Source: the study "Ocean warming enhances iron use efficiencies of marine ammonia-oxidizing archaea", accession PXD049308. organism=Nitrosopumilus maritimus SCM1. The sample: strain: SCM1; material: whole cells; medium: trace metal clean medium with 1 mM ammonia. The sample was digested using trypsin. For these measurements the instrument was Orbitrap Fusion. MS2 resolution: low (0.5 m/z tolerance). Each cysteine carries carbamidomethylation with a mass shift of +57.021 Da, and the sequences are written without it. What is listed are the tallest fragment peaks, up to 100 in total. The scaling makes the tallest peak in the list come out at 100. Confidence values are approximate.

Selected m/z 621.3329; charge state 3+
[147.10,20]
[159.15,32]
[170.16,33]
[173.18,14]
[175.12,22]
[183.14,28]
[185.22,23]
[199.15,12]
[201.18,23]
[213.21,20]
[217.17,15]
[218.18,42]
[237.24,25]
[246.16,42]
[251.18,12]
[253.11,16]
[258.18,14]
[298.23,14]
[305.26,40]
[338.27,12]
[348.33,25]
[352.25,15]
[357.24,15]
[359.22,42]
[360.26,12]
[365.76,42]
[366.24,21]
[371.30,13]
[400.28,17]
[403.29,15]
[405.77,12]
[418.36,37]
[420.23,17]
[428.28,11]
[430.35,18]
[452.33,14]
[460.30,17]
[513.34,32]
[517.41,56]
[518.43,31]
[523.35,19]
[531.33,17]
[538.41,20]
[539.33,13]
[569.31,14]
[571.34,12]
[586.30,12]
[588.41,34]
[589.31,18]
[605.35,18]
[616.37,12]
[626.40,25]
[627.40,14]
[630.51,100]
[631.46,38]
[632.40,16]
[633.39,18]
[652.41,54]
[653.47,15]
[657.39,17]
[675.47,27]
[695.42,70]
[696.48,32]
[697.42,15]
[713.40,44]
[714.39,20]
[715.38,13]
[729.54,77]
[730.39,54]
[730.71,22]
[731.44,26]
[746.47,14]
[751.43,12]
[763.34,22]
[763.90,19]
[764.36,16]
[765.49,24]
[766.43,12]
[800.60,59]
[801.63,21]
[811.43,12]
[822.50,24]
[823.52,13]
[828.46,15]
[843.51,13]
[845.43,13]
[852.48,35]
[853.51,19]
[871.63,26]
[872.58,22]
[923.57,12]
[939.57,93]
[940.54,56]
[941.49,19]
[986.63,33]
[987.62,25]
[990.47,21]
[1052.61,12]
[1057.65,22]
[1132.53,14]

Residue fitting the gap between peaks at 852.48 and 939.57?
Subtraction gives 87.09, which matches the residue mass of serine (S) (87.03).

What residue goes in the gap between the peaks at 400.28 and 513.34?
The difference is 113.06, which corresponds to leucine or isoleucine (L/I), residue mass 113.08.

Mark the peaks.
y1 = 175.12 | y2 = 338.27 | y4 = 538.41 | y5 = 652.41 | y6 = 765.49 | y7 = 852.48 | y8 = 939.57 | y9 = 1052.61 | y12++ = 675.47 | b2 = 253.11 | b3 = 400.28 | b4 = 513.34 | b5 = 626.40 | b6 = 713.40 | b6++ = 357.24 | b7++ = 405.77 | b8 = 923.57 | b6-H2O = 695.42 | y5 isotope = 653.47 | b6-H2O isotope = 696.48 | b6 isotope = 714.39 | y6 isotope = 766.43 | y7 isotope = 853.51 | y8 isotope = 940.54

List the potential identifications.
HDFLISPISSLNSLYR
Reliability: 99%

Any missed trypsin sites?
Count: 0.

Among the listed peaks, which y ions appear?
y1, y2, y4, y5, y6, y7, y8, y9 and y12.

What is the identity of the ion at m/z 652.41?
What appears at m/z 652.41 is y5, namely the last 5 residues (NSLYR), charge 1+.

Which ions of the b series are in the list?
b2, b3, b4, b5, b6, b7 and b8.